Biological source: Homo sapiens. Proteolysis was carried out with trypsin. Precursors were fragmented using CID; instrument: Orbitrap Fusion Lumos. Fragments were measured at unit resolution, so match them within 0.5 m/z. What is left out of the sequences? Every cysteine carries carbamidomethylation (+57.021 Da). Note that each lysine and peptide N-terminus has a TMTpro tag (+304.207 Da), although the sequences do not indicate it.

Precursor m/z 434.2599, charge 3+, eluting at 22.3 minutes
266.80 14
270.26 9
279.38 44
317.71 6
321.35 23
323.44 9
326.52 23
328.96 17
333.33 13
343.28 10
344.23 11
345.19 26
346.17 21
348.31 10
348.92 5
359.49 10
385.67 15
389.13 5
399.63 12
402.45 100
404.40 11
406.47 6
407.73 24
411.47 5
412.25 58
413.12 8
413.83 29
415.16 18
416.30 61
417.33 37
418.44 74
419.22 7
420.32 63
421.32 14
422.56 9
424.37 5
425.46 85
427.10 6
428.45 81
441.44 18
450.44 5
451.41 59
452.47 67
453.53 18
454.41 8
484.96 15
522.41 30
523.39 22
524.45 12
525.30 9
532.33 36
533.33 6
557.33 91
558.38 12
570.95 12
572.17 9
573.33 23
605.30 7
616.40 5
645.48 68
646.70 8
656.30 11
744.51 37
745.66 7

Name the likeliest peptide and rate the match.
VQLVHSGTR (99%)

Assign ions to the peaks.
557.33 y5; 428.45 parent-H2O(3+); 645.48 b3; 420.32 y4; 279.38 y5(2+); 744.51 b4; 532.33 b2; 441.44 b5(2+); 328.96 y6(2+); 484.96 b6(2+); 421.32 y4 13C; 333.33 y3; 558.38 y5 13C; 656.30 y6; 404.40 b1; 745.66 b4 13C; 533.33 b2 13C

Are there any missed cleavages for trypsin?
Count: 0.

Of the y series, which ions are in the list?
y3, y4, y5 and y6.

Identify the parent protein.
Serine/threonine-protein kinase SMG1 (SMG1, Q96Q15), residues 804 to 812.